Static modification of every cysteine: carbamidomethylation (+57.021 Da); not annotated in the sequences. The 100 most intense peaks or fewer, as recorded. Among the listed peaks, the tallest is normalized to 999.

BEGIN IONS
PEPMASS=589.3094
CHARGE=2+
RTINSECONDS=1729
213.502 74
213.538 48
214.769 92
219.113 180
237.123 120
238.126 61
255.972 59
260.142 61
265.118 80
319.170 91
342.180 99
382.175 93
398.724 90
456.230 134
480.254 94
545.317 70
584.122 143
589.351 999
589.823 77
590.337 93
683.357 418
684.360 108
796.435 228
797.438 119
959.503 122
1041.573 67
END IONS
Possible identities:
1) AFYLGK[+42.0106]HSGR: 99%
Molecular formula: C54H80N16O14; Calculated mass: 1176.6040 Da; Error: +0.2 ppm; Matched intensity: 46%; Cleavages seen: 5 of 9; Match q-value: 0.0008; Protein's organism: Homo sapiens; Measured neutral mass: 1176.604 Da; Residues whose order the peaks leave open: A1-F2, G5-K6, S8-R10
Peak labels:
- y3+, 319.170
- y4+, 456.230
- y6+, 683.357
- y6++, 342.180
- y7+, 796.435
- y7++, 398.724
- y8+, 959.503
- y8++, 480.254
- b2+, 219.113
- b3+, 382.175
- y6+ 13C, 684.360
- y7+ 13C, 797.438

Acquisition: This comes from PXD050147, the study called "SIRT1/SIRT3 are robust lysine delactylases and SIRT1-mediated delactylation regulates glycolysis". Source species: Homo sapiens. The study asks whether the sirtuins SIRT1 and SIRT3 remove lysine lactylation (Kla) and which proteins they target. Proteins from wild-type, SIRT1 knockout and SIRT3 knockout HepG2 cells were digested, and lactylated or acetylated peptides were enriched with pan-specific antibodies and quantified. Sample conditions: strain: HepG2; material: cells; health: hepatoblastoma; genotype: wild type; extract: lysine acetylation peptide enrichment (pan anti-Kac). For digestion, trypsin was used. Fragmentation: HCD; instrument: Q Exactive HF.